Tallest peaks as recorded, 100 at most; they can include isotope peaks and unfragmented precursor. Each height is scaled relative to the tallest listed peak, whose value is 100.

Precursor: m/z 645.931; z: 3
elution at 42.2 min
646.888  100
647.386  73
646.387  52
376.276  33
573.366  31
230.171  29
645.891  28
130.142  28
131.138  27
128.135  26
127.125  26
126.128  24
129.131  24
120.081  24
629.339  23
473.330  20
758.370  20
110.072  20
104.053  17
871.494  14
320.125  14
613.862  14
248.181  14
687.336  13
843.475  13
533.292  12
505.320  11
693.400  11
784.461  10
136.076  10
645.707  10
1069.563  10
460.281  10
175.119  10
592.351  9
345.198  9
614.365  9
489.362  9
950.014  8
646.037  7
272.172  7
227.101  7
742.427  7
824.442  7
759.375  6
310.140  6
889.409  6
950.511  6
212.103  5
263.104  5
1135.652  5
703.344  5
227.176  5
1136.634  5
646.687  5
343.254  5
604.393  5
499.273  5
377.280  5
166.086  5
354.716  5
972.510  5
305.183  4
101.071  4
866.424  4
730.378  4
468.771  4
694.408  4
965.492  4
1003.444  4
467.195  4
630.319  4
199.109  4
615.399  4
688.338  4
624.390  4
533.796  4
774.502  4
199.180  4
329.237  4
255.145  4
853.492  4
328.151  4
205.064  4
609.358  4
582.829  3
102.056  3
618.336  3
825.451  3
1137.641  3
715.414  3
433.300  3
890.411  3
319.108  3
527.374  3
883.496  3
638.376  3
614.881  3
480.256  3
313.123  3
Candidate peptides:
#1 [TMT6plex]-DPGMGAMGGM[Oxidation]GGGMGGGM[Oxidation]F, weak, 50%
#2 [TMT6plex]-DPGMGAMGGMGGGM[Oxidation]GGGM[Oxidation]F, very weak, 35%
#3 [TMT6plex]-DPGMGAMGGM[Oxidation]GGGM[Oxidation]GGGMF, very weak, 10%
From protein: 60 kDa heat shock protein, mitochondrial (Hspd1, P63039)
Matched peaks for the first candidate: 230.171 cleaved tag | 130.142 reporter | 131.138 reporter | 128.135 reporter | 127.125 reporter | 126.128 reporter | 129.131 reporter | 120.081 immonium F | 758.370 b6 | 104.053 immonium M | 687.336 b5 | 345.198 b1 | 759.375 b6 M+1 | 889.409 b7 | 499.273 b3 | 166.086 y1 | 730.378 a6 | 1003.444 b9 | 630.319 b4 | 688.338 b5 M+1 | 890.411 b7 M+1 | 313.123 y2

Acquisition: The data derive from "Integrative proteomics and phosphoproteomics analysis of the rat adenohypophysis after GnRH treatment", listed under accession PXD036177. The origin of the sample is Rattus norvegicus. Recorded for this sample: material: adenohypophysis; multiplexed conditions: negative control and GnRH (gonadorelin) treated. Digestion of the proteins employed trypsin. The fragmentation method was HCD, and the measurements were made on Q Exactive HF.